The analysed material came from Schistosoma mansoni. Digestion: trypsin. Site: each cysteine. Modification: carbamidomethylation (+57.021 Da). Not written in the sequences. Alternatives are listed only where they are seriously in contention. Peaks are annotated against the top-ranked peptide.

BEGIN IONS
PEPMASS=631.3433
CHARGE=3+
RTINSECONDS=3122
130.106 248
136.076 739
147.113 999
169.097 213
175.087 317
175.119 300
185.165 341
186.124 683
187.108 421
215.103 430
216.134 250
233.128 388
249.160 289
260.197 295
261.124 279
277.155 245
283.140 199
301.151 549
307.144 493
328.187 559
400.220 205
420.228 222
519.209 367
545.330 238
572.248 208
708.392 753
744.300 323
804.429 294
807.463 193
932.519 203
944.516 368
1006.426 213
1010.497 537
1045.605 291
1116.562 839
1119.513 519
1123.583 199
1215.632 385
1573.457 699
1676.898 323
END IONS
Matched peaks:
mz,ion
147.113,y1 +K
307.144,y2 +C
420.228,y3 +L
804.429,y7
932.519,y8 +K
1045.605,y9 +L
1676.898,y14
216.134,b2 +SK
519.209,int. PYEE
136.076,immonium Y
Peptide call: SKPYEEILKDGVLLCK (90%)
Mods: only the fixed ones; Monoisotopic mass: 1891.0125 Da; Share of listed intensity explained: 27%; Backbone bonds with an ion: 7 of 15
Likely interfering peptide: GKDVLYVGDHVYGDILK (3+, m/z 631.00): b2 186.124, y2 260.197, b3 301.151, b4 400.220, y5 545.330, y6 708.392, y7 807.463, y8 944.516, y10 1116.562, y11 1215.632